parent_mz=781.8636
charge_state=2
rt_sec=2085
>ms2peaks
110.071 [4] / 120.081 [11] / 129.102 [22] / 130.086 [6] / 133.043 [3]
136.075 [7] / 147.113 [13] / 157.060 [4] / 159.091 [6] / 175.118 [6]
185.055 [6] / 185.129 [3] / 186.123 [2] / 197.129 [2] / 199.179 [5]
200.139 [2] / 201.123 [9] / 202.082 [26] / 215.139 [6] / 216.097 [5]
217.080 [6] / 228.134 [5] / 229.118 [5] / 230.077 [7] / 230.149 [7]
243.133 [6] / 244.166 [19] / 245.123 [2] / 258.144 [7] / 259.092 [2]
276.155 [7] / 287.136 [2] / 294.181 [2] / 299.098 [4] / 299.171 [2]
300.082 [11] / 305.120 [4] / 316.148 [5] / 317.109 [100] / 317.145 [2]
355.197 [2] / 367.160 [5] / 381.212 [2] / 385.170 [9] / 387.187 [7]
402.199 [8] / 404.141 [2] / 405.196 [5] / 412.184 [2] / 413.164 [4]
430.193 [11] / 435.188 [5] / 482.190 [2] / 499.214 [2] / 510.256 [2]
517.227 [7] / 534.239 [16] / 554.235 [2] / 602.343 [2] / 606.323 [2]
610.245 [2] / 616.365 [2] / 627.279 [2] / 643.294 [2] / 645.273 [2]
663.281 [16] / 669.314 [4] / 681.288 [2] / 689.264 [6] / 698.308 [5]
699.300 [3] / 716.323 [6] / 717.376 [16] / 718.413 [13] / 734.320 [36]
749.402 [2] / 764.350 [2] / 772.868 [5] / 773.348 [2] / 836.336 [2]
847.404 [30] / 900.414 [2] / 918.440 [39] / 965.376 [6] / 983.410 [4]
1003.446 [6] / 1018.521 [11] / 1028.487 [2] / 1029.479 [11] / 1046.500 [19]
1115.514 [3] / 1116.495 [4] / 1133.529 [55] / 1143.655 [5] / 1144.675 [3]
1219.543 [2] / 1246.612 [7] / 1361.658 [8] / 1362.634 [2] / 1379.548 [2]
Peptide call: SNDLSQALAEEEEK
Estimated confidence: 99%
Modified residues: none
Formula: C63H103N17O29
Calculated mass: 1561.7108 Da
Matched intensity: 68%
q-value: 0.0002
Organism: Psylliodes chrysocephalus
Measured neutral mass: 1561.713 Da
Order not shown by the fragments: S1-N2
Marked peaks: y1 at 147.113 | y2 at 276.155 | y3 at 405.196 | y4 at 534.239 | y5 at 663.281 | y6 at 734.320 | y7 at 847.404 | y8 at 918.440 | y9 at 1046.500 | y10 at 1133.529 | y11 at 1246.612 | b2 at 202.082 | b3 at 317.109 | b4 at 430.193 | b5 at 517.227 | b7 at 716.323 | b10 at 1029.479 | y1-H2O at 129.102 | y1-NH3 at 130.086 | y2-H2O at 258.144 | y3-H2O at 387.187 | y9-H2O at 1028.487 | y10-H2O at 1115.514 | y10-NH3 at 1116.495 | b2-NH3 at 185.055 | b3-H2O at 299.098 | b3-NH3 at 300.082 | b4-H2O at 412.184 | b4-NH3 at 413.164 | b5-H2O at 499.214 | b6-H2O at 627.279 | b7-H2O at 698.308 | b7-NH3 at 699.300 | a4 at 402.199 | p-NH3²⁺ at 773.348 | internal AL at 185.129 | internal LS at 201.123 | internal SQ at 216.097 | internal DL at 229.118 | internal ND at 230.077 | internal EE at 259.092 | internal SQA at 287.136 | internal DLS at 316.148

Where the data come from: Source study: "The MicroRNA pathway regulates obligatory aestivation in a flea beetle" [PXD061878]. Material from Psylliodes chrysocephalus was analysed. Sample details: material: whole body, adult females (pool of 4). Proteins were cut into peptides with trypsin. How were the spectra acquired? On Q Exactive, using HCD.